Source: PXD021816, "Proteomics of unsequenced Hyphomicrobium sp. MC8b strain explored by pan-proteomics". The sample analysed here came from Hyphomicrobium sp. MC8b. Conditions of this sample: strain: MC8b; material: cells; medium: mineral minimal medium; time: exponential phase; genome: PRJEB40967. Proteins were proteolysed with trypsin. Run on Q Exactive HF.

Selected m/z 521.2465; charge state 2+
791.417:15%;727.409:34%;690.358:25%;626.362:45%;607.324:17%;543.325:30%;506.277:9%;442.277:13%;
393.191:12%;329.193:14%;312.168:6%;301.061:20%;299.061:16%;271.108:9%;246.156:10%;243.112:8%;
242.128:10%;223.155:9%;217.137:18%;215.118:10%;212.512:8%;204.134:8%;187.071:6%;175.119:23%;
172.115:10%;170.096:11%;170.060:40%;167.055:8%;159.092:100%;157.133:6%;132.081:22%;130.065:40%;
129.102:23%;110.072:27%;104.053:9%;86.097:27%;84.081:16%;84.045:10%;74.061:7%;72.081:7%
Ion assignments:
159.092	imm(W)
543.325	y(5)-CH4SO+
86.097	imm(L/I)
690.358	y(6)-CH4SO+
175.119	y(1)+
607.324	y(5)+
329.193	y(3)-CH4SO+
442.277	y(4)-CH4SO+
393.191	y(3)+
246.156	y(2)+
104.053	imm(M)
506.277	y(4)+
74.061	imm(T)
Best candidate: WTM[Oxidation]TIM[Oxidation]AR (99%)
Formula: C44H72N12O13S2
Calculated mass: 1040.4783 Da
Error: +0.1 ppm
Share of listed intensity explained: 40%
Cleavages seen: 5 of 7
Neutral mass: 1040.478 Da